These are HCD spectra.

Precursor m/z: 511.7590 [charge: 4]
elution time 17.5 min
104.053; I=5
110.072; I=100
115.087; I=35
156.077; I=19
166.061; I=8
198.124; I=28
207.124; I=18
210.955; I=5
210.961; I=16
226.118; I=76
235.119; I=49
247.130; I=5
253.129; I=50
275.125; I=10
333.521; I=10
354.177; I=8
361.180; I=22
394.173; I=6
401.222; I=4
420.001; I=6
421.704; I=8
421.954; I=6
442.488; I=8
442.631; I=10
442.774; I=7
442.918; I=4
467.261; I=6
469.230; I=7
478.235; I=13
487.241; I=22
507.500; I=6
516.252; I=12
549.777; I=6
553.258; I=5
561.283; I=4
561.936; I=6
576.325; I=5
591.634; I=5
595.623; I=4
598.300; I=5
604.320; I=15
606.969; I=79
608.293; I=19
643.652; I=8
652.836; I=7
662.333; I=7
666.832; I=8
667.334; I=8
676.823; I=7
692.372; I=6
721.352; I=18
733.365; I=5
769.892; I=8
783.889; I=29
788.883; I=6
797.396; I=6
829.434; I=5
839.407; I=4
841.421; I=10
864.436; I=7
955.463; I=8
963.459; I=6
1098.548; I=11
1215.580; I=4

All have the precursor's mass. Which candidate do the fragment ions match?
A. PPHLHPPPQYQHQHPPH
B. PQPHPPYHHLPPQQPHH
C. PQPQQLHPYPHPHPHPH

C, sequence PQPQQLHPYPHPHPHPH. The counts of b and y ions that match are 3 for A, 3 for B and 17 for C.

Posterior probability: 99%
Ions assigned: 110.072 -> imm(H), 156.077 -> y1, 198.124 -> a2, 226.118 -> b2, 235.119 -> y2-H2O, 253.129 -> y2, 354.177 -> internal QPQ, 361.180 -> y6 2+, 467.261 -> internal PQQL, 469.230 -> y4-H2O, 478.235 -> y8 2+, 487.241 -> y4, 507.500 -> precursor-NH3 4+, 561.283 -> b5-H2O, 604.320 -> internal PQQLH, 606.969 -> y15 3+, 608.293 -> y10 2+, 662.333 -> b11 2+, 676.823 -> y11 2+, 692.372 -> b6, 721.352 -> y6, 733.365 -> y12 2+, 788.883 -> y13-NH3 2+, 797.396 -> y13 2+, 829.434 -> b7, 955.463 -> y8, 1215.580 -> y10